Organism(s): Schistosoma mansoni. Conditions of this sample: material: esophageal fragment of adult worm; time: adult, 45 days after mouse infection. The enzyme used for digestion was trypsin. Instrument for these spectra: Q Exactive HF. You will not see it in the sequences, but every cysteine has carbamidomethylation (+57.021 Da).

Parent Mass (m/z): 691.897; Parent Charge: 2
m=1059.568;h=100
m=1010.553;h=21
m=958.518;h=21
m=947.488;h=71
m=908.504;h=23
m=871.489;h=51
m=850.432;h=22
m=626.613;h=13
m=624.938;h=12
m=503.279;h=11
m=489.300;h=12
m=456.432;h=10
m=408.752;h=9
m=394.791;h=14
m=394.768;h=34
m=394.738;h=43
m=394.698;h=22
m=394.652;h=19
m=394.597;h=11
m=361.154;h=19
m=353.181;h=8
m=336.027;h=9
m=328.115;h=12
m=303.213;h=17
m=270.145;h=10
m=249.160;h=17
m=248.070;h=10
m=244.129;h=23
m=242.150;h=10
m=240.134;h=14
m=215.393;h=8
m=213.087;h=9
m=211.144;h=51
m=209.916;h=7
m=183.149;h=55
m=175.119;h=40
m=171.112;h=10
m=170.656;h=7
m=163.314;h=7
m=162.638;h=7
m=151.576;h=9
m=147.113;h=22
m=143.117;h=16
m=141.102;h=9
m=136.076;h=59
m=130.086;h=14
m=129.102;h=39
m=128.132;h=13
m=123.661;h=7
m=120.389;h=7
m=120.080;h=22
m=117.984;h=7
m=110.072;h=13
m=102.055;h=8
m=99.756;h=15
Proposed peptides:
1. IPITSPLSANEIK | almost certain
Modified residues: none; Bonds covered: 6 of 12; Protein's organism: Schistosoma mansoni; Measured neutral mass: 1381.779 Da; Order taken from the database: I1-P2, P6-A9, N10-I12
Fragment assignments:
m=1059.568;h=100 (y_10)
m=1010.553;h=21 (?)
m=958.518;h=21 (y_9)
m=947.488;h=71 (?)
m=908.504;h=23 (?)
m=871.489;h=51 (y_8)
m=850.432;h=22 (?)
m=626.613;h=13 (?)
m=624.938;h=12 (?)
m=503.279;h=11 (y_4)
m=489.300;h=12 (?)
m=456.432;h=10 (?)
m=408.752;h=9 (?)
m=394.791;h=14 (?)
m=394.768;h=34 (?)
m=394.738;h=43 (?)
m=394.698;h=22 (?)
m=394.652;h=19 (?)
m=394.597;h=11 (?)
m=361.154;h=19 (?)
m=353.181;h=8 (?)
m=336.027;h=9 (?)
m=328.115;h=12 (?)
m=303.213;h=17 (?)
m=270.145;h=10 (?)
m=249.160;h=17 (?)
m=248.070;h=10 (?)
m=244.129;h=23 (?)
m=242.150;h=10 (?)
m=240.134;h=14 (?)
m=215.393;h=8 (?)
m=213.087;h=9 (?)
m=211.144;h=51 (b_2)
m=209.916;h=7 (?)
m=183.149;h=55 (a_2)
m=175.119;h=40 (?)
m=171.112;h=10 (?)
m=170.656;h=7 (?)
m=163.314;h=7 (?)
m=162.638;h=7 (?)
m=151.576;h=9 (?)
m=147.113;h=22 (y_1)
m=143.117;h=16 (?)
m=141.102;h=9 (?)
m=136.076;h=59 (?)
m=130.086;h=14 (y_1-NH3)
m=129.102;h=39 (y_1-H2O)
m=128.132;h=13 (?)
m=123.661;h=7 (?)
m=120.389;h=7 (?)
m=120.080;h=22 (?)
m=117.984;h=7 (?)
m=110.072;h=13 (?)
m=102.055;h=8 (imm. E)
m=99.756;h=15 (?)